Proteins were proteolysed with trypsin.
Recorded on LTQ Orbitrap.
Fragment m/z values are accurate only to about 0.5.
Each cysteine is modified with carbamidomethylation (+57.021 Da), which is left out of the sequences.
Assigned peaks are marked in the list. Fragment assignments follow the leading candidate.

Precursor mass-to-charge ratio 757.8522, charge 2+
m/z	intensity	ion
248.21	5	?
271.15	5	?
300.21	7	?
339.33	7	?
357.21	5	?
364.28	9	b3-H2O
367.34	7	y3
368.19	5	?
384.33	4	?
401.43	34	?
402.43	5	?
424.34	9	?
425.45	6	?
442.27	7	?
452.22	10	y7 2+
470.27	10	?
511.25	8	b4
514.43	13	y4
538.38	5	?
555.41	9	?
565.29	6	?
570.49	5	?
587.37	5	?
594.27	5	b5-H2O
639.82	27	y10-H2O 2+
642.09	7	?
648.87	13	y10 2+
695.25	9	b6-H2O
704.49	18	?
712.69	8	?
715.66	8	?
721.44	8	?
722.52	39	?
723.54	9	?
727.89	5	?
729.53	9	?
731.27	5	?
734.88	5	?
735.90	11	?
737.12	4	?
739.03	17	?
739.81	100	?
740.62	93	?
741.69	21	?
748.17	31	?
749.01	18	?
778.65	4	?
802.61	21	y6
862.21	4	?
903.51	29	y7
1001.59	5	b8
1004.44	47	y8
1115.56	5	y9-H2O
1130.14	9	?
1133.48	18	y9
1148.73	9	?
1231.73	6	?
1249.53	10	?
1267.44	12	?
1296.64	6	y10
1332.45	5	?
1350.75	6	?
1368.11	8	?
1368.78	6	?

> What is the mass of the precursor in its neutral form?
Take the m/z, subtract 1.00728, multiply what remains by 2, and you get 1513.690 Da.

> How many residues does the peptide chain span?
It has 12 residues.

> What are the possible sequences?
MSYETTCQFLTK[Label:13C(6)]
Confidence: secure

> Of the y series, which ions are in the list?
y3, y4, y6, y7, y8, y9 and y10.

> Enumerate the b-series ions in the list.
b4 and b8.

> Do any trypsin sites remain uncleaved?
No site was missed.

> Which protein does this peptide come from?
DNA-directed RNA polymerase I subunit RPA190 (RPA190, P10964), residues 1613 to 1624.